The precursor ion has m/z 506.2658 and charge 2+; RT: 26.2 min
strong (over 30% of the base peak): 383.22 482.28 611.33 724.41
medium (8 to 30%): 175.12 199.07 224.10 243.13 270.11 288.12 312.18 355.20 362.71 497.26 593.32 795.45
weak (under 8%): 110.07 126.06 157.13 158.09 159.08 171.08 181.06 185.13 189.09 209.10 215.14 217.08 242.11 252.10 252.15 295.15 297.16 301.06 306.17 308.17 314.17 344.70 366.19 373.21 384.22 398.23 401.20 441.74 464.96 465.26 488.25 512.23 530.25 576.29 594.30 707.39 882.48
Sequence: ESALEVAHR - very strong, 99%
Modifications: none
Calculated monoisotopic mass: 1010.5145 Da
Error: +2.5 ppm
Intensity explained: 89%
Bond coverage: 8 of 8
Organism: Homo sapiens
Observed mass: 1010.517 Da
Peak annotations:
imm H	110.07
internal-AL-CO	157.13
y(1)-NH3	158.09
internal-SA	159.08
y(1)	175.12
internal-AL	185.13
a(2)	189.09
b(2)-H2O	199.07
internal-AH	209.10
internal-LE-CO	215.14
b(2)	217.08
internal-LE	243.13
b(3)-H2O	270.11
b(3)	288.12
y(2)-NH3	295.15
y(5)-H2O²⁺	297.16
y(5)²⁺	306.17
internal-VAH	308.17
y(2)	312.18
internal-ALE	314.17
y(6)²⁺	362.71
y(3)-NH3	366.19
a(4)	373.21
y(3)	383.22
y(7)²⁺	398.23
b(4)	401.20
y(8)²⁺	441.74
y(4)-NH3	465.26
y(4)	482.28
p-H2O²⁺	497.26
b(5)-H2O	512.23
b(5)	530.25
y(5)-H2O	593.32
y(5)-NH3	594.30
y(5)	611.33
y(6)-NH3	707.39
y(6)	724.41
y(7)	795.45
y(8)	882.48

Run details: The specimen is from Homo sapiens. MS2 fragmentation method: HCD.